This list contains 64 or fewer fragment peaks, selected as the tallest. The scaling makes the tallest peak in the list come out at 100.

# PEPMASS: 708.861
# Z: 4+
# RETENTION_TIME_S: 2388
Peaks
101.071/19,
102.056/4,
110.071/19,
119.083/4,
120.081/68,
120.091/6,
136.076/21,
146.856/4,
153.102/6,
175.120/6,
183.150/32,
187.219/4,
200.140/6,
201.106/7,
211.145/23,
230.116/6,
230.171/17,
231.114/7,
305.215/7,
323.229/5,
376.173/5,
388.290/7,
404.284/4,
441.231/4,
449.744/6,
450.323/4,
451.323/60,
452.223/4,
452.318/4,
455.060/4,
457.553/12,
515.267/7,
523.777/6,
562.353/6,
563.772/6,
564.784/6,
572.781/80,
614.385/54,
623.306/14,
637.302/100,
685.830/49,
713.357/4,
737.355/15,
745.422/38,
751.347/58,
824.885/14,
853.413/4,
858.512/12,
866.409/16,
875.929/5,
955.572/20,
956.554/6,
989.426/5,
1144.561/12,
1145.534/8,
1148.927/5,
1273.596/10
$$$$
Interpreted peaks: y(1) at 451.323, y(2) at 614.385, y(3) at 745.422, y(4) at 858.512, y(5) at 955.572, b(5)²⁺ at 449.744, b(6)²⁺ at 515.267, b(7) at 1144.561, b(7)²⁺ at 572.781, b(8) at 1273.596, b(8)²⁺ at 637.302, b(9)²⁺ at 685.830, b(9)³⁺ at 457.553, b(10)²⁺ at 751.347, b(11)²⁺ at 824.885, b(5)-NH3²⁺ at 441.231, b(7)-H2O²⁺ at 563.772, b(12)-H2O²⁺ at 866.409, int PL-CO at 183.150, int PL at 211.145, int TQ at 230.116, int PMF at 376.173, immonium Q at 101.071, immonium E at 102.056, immonium H at 110.071, immonium F at 120.081, immonium Y at 136.076, whole tag at 305.215
Sequence: [TMTpro]-RGHNEMDEPMFTQPLMYK[TMTpro] 0.99
Monoisotopic mass: 2831.4054 Da; Organism: Mus musculus; Order not shown by the fragments: R1-E5, T12-Q13

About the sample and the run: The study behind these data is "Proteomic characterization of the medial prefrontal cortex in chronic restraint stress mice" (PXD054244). Taxonomy: Mus musculus. Cleavage enzyme: trypsin. Spectrometer: Orbitrap Fusion Lumos.